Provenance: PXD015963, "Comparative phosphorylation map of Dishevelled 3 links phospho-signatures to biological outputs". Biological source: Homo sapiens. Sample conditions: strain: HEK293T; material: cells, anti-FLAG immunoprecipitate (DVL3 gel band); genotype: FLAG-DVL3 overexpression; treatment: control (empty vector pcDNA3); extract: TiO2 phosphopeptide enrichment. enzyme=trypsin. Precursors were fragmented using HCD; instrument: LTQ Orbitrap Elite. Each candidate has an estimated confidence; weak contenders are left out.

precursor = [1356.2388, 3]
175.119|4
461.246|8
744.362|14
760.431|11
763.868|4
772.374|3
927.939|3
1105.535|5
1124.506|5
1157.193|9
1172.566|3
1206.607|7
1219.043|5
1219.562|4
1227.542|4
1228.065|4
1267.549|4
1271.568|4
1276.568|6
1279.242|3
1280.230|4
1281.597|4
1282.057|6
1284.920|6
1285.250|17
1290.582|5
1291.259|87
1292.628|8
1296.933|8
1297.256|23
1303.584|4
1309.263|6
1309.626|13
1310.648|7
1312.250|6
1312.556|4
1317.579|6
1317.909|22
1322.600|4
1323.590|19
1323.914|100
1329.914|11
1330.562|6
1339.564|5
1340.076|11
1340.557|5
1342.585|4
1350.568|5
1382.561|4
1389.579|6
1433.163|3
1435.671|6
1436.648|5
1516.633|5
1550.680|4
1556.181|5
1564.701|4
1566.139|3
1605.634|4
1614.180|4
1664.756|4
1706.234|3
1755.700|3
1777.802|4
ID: TGGIGDSRPPSFHPHAGGGS[Phospho]QENLDNDT[Phospho]ETDSLVSAQR
Chance of being right: 60%
Alternatives: TGGIGDSRPPSFHPHAGGGS[Phospho]QENLDNDTET[Phospho]DSLVSAQR, probability 20%
Peaks accounted for (best match): parent-H3PO4 3+ at 1323.590; b8 at 744.362; b13 at 1309.626; y7 at 760.431; y4 at 461.246; y25-H3PO4 2+ at 1330.562; b24 2+ at 1219.043; parent-NH3 3+ at 1350.568; y1 at 175.119; b25-H2O 2+ at 1267.549; b27-NH3 2+ at 1382.561; b20-H3PO4 2+ at 927.939; b12 at 1172.566; b15 2+ at 772.374